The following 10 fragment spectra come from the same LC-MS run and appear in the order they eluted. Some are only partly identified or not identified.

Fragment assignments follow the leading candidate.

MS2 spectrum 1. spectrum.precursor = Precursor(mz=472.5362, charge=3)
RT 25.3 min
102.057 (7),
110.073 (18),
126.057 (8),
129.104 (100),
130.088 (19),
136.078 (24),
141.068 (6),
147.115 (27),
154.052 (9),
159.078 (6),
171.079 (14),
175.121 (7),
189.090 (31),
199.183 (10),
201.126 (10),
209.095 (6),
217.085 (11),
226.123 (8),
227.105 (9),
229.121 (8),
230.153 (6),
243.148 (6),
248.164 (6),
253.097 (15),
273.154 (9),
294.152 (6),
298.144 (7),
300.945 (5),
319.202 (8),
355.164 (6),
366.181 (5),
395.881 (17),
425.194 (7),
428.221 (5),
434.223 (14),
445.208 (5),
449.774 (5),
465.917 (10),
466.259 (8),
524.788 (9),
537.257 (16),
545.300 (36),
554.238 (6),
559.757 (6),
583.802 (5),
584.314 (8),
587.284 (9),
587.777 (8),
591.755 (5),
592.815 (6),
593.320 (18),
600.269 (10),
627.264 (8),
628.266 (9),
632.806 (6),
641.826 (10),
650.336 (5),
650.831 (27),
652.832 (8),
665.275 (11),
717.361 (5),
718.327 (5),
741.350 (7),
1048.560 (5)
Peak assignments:
- y1, 147.12
- y2, 294.15
- y3, 425.19
- y4, 554.24
- y9++, 600.27
- b2, 217.09
- y1-H2O, 129.10
- y1-NH3, 130.09
- y2-CH4SO, 230.15
- y5-NH3, 665.28
- y9-NH3++, 591.76
- a2, 189.09
- internal EN(-nh3)K, 355.16
- imm(E), 102.06
- imm(Y), 136.08
Proposed peptide: SEN(-nh3)KEYQEMM(ox)K 50%; SENKEYQ(-nh3)EMM(ox)K 20%
Positional isomers that this scan does not fully resolve.
Neutral mass: 1414.587 Da

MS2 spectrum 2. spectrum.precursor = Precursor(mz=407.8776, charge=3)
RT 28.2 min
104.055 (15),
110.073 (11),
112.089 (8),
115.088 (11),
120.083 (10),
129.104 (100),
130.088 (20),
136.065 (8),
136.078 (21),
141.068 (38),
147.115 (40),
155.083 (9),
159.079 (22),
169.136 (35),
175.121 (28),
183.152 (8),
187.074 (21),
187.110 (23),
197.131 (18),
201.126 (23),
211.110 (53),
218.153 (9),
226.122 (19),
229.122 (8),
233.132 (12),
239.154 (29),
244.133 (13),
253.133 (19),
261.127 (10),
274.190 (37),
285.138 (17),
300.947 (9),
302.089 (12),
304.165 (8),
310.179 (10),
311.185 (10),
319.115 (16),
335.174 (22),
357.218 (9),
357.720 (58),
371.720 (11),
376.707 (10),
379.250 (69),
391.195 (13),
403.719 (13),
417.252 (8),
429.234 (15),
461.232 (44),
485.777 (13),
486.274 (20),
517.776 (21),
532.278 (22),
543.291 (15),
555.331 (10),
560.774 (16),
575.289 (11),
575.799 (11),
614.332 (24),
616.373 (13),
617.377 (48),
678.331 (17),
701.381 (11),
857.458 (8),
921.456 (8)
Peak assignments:
- y1, 175.12
- y2, 304.17
- y3, 417.25
- y5, 678.33
- y6++, 403.72
- y7, 921.46
- y7++, 461.23
- y8++, 517.78
- y9++, 575.29
- b2, 187.07
- y5-CH4SO, 614.33
- y6-CH4SO++, 371.72
- y7-CH4SO, 857.46
- y7-CH4SO++, 429.23
- y8-CH4SO++, 485.78
- y9-CH4SO++, 543.29
- a2, 159.08
- imm(M), 104.06
- imm(R-NH3), 112.09
- y8-CH4SO++ M+1, 486.27
Proposed peptide: ADIDKNM(ox)LER with an M+1 precursor 99%
Formula: C49H85N15O19S; Species: Carnobacterium maltaromaticum; Neutral mass: 1220.611 Da (M+1 peak)

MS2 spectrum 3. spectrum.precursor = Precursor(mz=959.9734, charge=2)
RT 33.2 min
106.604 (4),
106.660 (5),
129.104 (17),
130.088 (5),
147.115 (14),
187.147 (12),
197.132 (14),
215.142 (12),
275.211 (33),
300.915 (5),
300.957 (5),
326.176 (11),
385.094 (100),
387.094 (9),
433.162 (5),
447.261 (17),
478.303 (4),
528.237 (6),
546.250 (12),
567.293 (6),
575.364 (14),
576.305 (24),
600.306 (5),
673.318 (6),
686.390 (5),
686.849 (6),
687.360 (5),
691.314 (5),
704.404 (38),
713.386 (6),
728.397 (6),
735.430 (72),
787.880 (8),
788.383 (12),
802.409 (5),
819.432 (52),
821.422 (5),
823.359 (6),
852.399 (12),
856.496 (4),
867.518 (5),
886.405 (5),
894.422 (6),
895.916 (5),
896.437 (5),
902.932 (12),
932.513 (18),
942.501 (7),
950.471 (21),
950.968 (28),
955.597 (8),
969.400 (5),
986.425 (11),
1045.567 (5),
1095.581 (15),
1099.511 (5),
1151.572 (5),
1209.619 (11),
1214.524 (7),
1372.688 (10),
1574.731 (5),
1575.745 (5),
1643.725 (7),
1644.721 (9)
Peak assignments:
- y1, 147.12
- y2, 275.21
- y4, 447.26
- y5, 575.36
- y6, 704.40
- y7, 819.43
- y8, 932.51
- y9, 1095.58
- y10, 1209.62
- y11, 1372.69
- y11++, 686.85
- y13, 1574.73
- y13++, 787.88
- y14++, 852.40
- y15++, 902.93
- b2, 215.14
- b5, 546.25
- b7, 823.36
- b8, 986.43
- b9, 1099.51
- b10, 1214.52
- b14, 1643.73
- b15++, 886.41
- y1-H2O, 129.10
- y1-NH3, 130.09
- y6-H2O, 686.39
- y7-NH3, 802.41
- y15-NH3++, 894.42
- b2-H2O, 197.13
- b3-H2O, 326.18
- b5-H2O, 528.24
- b6-H2O, 691.31
- b8-NH3, 969.40
- a2, 187.15
- p-H2O++, 950.47
- p-NH3++, 950.97
- internal TESD, 433.16
- y13++ M+1, 788.38
- y13 M+1, 1575.75
- b14 M+1, 1644.72
Proposed peptide: ITESDYNYIN(deam)EKGDKK with an M+1 precursor 90%
Formula: C83H128N20O32; Species: Carnobacterium maltaromaticum; Neutral mass: 1917.932 Da (M+1 peak)

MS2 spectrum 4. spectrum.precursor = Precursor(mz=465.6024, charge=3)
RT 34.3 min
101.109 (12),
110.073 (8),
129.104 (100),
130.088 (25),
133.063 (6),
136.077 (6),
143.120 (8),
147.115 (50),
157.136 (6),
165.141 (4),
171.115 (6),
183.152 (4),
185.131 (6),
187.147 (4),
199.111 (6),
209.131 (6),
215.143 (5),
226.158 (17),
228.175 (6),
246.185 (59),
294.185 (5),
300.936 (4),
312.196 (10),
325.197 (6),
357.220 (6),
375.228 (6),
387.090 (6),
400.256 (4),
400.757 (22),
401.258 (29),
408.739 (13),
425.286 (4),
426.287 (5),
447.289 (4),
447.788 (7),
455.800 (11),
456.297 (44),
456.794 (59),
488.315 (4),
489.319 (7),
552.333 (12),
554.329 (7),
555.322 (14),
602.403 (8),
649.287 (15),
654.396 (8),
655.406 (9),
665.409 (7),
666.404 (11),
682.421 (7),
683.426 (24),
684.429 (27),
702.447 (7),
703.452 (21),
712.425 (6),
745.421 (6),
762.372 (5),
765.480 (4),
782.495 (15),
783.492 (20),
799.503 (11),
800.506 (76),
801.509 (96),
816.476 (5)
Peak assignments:
- y1, 147.12
- y2, 246.19
- y7, 702.45
- y1-NH3, 130.09
- y7-H2O, 684.43
- imm(Y), 136.08
- y7 M+1, 703.45
Proposed peptide: GYDDLKGKTVAVK with an M+1 precursor 15%; GGRIPAPIHSFKN with an M+1 precursor 10%
More than one sequence is compatible with the scan.
Neutral mass: 1393.785 Da (M+1 peak)

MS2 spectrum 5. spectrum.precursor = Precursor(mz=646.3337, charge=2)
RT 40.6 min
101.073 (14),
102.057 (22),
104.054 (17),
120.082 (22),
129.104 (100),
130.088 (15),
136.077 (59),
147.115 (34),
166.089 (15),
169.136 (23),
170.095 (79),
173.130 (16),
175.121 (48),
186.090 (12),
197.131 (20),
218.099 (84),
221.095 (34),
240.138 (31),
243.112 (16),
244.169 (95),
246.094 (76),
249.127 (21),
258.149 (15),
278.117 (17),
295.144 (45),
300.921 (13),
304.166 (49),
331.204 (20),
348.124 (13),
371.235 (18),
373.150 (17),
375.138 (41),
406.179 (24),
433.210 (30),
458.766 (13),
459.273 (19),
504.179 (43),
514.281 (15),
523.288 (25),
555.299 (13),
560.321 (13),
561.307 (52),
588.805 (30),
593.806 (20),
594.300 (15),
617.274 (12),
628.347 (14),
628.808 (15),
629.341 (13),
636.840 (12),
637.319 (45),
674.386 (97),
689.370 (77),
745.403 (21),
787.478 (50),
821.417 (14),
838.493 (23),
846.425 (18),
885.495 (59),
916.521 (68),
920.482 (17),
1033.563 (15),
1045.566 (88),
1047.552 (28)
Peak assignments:
- y1, 175.12
- y2, 304.17
- y3, 433.21
- y4, 561.31
- y5, 674.39
- y6, 787.48
- y7, 916.52
- y7++, 458.77
- y8, 1045.57
- y8++, 523.29
- y9++, 588.81
- b2, 246.09
- b3, 375.14
- b4, 504.18
- b5, 617.27
- y8-H2O++, 514.28
- a2, 218.10
- p-NH3++, 637.32
- internal KE-H2O, 240.14
- internal KE, 258.15
- internal LKE, 371.24
- imm(E), 102.06
- imm(M), 104.05
Proposed peptide: NMEEILKEER with an M+1 precursor 99%
Formula: C53H91N15O20S; Species: Carnobacterium maltaromaticum; Neutral mass: 1290.653 Da (M+1 peak)

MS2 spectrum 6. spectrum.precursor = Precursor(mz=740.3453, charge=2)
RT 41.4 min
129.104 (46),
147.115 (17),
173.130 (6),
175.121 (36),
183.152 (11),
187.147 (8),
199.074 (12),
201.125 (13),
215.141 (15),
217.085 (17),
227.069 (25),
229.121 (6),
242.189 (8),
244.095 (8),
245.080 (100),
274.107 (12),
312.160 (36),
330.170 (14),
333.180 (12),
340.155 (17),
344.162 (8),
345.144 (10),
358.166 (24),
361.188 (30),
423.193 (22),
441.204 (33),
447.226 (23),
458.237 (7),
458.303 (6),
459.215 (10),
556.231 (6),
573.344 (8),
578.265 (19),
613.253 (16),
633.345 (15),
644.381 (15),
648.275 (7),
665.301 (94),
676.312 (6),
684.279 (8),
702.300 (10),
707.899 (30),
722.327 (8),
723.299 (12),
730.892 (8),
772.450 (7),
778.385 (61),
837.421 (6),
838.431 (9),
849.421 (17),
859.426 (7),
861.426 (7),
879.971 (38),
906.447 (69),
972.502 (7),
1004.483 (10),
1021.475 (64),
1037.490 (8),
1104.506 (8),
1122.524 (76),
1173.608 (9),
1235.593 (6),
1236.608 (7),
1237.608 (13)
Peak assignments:
- y1, 147.12
- y3, 333.18
- y4, 447.23
- y5, 578.27
- y6, 665.30
- y7, 778.39
- y8, 849.42
- y9, 906.45
- y10, 1021.48
- y11, 1122.52
- b2, 245.08
- b3, 358.17
- b4, 459.22
- b7, 702.30
- y1-H2O, 129.10
- y6-NH3, 648.28
- y11-H2O, 1104.51
- b2-H2O, 227.07
- b3-H2O, 340.16
- b4-H2O, 441.20
- b5-H2O, 556.23
- b6-H2O, 613.25
- a2, 217.09
- a3, 330.17
- internal IS-CO, 173.13
- internal IT-CO, 187.15
- internal IS, 201.13
- internal IT, 215.14
- internal DI, 229.12
- internal N(deam)GA, 244.10
- internal TN(deam)G, 274.11
- internal TN(deam)GA, 345.14
Proposed peptide: EDITN(deam)GAISMNGEK 99%
Formula: C59H98N16O26S; Precursor error: +13.6 ppm; Species: Carnobacterium maltaromaticum; Neutral mass: 1478.676 Da

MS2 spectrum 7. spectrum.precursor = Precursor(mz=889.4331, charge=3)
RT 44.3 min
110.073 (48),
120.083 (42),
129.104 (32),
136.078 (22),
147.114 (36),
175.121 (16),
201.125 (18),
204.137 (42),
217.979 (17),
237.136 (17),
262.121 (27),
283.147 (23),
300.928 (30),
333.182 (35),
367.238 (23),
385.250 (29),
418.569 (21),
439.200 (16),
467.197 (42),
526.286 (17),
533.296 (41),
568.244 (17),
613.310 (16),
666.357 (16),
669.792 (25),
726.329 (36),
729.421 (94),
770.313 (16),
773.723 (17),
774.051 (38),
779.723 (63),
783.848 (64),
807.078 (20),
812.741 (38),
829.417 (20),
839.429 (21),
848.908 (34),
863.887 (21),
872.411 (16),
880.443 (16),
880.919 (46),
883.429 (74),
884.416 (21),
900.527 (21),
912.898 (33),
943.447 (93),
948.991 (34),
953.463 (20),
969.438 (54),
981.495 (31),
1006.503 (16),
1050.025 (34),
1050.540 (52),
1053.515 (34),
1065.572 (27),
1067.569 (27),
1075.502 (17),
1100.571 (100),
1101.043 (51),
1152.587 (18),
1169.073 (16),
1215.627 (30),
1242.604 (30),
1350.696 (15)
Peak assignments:
- y1, 147.11
- y2, 204.14
- y3, 333.18
- y5, 533.30
- y7, 729.42
- y12, 1215.63
- y18++, 948.99
- y19++, 1006.50
- y20++, 1050.03
- y21++, 1100.57
- y22++, 1169.07
- y22+++, 779.72
- y23+++, 812.74
- b4, 467.20
- b5, 568.24
- b7, 770.31
- b12++, 669.79
- b13++, 726.33
- b14++, 783.85
- b17++, 912.90
- b18++, 969.44
- y1-H2O, 129.10
- a4, 439.20
- p-H2O+++, 883.43
- imm(H), 110.07
Proposed peptide: DDVHTSDGREPEIN(deam)GSNIPVSIEGK 98%
Formula: C110H176N32O45; Precursor error: +11.5 ppm; Species: Carnobacterium maltaromaticum; Neutral mass: 2665.277 Da

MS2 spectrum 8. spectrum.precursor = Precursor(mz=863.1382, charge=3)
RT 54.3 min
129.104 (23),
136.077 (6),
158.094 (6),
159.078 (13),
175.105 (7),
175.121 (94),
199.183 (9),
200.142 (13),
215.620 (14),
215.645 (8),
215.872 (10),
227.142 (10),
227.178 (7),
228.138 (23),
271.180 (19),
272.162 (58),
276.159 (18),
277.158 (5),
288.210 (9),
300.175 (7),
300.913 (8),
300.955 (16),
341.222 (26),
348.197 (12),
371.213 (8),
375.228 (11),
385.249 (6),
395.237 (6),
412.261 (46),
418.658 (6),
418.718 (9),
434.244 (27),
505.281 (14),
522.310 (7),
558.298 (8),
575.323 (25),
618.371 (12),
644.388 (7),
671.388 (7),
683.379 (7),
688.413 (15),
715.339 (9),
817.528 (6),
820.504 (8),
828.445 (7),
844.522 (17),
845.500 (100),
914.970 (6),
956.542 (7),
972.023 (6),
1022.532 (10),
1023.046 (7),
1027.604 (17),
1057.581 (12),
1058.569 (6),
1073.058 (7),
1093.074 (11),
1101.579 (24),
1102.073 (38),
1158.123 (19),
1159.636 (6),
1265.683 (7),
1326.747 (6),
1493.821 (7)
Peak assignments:
- y2, 276.16
- y3, 375.23
- y9, 1057.58
- y11, 1265.68
- y17++, 972.02
- y19++, 1073.06
- y20++, 1101.58
- y21++, 1158.12
- b2, 159.08
- b3, 272.16
- b4, 385.25
- y20-NH3++, 1093.07
- imm(Y), 136.08
- y20++ M+1, 1102.07
Proposed peptide: SAILGTTTSYVVQHAPC(cam)NVLVVKE with an M+1 precursor 90%
Formula: C114H188N30O36S; Species: Carnobacterium maltaromaticum; Neutral mass: 2586.393 Da (M+1 peak)

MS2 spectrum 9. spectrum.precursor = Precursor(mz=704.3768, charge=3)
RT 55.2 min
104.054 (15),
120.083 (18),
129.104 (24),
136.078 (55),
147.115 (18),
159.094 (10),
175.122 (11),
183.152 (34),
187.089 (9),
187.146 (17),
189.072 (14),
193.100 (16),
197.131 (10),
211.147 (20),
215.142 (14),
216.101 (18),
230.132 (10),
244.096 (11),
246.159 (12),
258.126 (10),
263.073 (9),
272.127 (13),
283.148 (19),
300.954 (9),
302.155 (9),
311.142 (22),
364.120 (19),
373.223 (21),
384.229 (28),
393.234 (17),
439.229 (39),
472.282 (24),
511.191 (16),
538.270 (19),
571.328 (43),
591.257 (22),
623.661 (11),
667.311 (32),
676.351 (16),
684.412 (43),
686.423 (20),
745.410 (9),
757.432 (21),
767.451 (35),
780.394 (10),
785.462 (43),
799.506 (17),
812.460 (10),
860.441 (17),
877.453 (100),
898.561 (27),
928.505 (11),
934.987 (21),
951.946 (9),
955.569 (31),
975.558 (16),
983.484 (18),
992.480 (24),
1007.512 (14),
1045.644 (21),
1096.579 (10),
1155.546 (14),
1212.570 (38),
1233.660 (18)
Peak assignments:
- y1, 175.12
- y2, 246.16
- y4, 538.27
- y5, 667.31
- y6, 780.39
- y7, 877.45
- y7++, 439.23
- y8, 992.48
- y9, 1155.55
- y10, 1212.57
- b5, 571.33
- b6, 684.41
- b7, 785.46
- b7++, 393.23
- b9, 955.57
- b11, 1233.66
- b7-H2O, 767.45
- b7-H2O++, 384.23
- internal PI-CO, 183.15
- internal IT-CO, 187.15
- internal IT-H2O, 197.13
- internal PI, 211.15
- internal IT, 215.14
- imm(Y), 136.08
Proposed peptide: RSDLVITIGYDPIEYEAR with an M+1 precursor 99%
Formula: C94H148N24O31; Neutral mass: 2110.109 Da (M+1 peak)

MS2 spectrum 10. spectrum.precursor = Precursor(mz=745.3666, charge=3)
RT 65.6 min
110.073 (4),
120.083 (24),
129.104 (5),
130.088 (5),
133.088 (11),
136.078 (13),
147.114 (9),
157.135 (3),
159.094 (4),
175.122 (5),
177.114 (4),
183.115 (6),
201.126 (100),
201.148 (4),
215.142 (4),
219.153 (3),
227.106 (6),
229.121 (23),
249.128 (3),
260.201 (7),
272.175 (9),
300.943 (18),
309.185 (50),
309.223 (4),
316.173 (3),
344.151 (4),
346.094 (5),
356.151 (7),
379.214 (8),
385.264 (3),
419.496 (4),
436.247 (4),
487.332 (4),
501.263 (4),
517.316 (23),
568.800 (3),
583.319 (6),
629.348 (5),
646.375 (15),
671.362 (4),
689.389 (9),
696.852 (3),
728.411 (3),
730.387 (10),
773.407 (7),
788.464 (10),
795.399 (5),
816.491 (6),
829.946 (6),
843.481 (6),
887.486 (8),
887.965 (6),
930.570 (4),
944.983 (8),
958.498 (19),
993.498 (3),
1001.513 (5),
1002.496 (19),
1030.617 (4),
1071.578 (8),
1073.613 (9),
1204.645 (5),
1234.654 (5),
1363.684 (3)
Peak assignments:
- y1, 147.11
- y2, 260.20
- y4, 487.33
- y6, 689.39
- y7, 788.46
- y9, 1073.61
- y10, 1204.65
- y11++, 671.36
- y13++, 773.41
- y14++, 829.95
- y16++, 944.98
- y17++, 1002.50
- b2, 229.12
- b3, 344.15
- y1-H2O, 129.10
- y1-NH3, 130.09
- y17-H2O++, 993.50
- a2, 201.13
- internal DDD, 346.09
- imm(H), 110.07
- imm(F), 120.08
- imm(W), 159.09
Proposed peptide: DLDDDLGFHMWVVSDNLLK with an M+2 precursor 90%
Formula: C100H150N24O32S; Species: Carnobacterium maltaromaticum; Neutral mass: 2233.078 Da (M+2 peak)

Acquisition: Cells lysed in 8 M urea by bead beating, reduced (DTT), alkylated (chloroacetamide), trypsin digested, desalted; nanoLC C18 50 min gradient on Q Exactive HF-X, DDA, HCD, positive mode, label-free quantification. Experimental condition: material: bacterial cells; medium: meat simulation medium; time: exponential growth phase. Digestion was done with trypsin. These are HCD spectra acquired on Q Exactive HF-X.